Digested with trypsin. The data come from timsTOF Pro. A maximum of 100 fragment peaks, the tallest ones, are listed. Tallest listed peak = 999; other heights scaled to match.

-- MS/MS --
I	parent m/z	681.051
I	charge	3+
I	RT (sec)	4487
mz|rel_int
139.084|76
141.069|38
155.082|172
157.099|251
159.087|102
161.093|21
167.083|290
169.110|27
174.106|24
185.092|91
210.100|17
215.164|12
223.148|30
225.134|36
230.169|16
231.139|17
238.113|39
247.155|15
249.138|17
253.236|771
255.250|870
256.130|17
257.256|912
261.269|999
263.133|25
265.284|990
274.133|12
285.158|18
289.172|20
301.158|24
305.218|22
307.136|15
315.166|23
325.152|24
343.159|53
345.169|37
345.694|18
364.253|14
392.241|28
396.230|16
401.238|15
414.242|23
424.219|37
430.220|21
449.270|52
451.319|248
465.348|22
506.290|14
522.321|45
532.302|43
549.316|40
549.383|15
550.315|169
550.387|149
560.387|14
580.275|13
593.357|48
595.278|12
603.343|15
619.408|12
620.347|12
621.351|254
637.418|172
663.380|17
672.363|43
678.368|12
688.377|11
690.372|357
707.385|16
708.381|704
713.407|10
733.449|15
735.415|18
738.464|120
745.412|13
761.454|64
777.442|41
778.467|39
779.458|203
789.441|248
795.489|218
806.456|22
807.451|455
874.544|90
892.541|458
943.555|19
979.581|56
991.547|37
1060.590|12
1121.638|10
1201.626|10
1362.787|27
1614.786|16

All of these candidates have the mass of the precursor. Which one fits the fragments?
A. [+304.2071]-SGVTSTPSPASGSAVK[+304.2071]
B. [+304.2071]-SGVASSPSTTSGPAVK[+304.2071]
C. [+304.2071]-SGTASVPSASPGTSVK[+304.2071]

The answer is C. Matched ions (b and y): 4 for A, 4 for B and 13 for C.

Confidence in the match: 0.99
Interpreted peaks:
- 708.381: b5
- 892.541: y6
- 807.451: b6
- 690.372: b5-18
- 621.351: b4
- 451.319: y1
- 789.441: b6-18
- 795.489: y5
- 779.458: a6
- 637.418: y3
- 550.315: b3
- 550.387: y2
- 738.464: y4
- 979.581: y7
- 343.159: int. PSAS
- 449.270: b2
- 593.357: a4
- 522.321: a3
- 532.302: b3-18
- 778.467: y5-17
- 392.241: b1
- 256.130: int. PSA
- 603.343: b4-18
- 364.253: a1
- 619.408: y3-18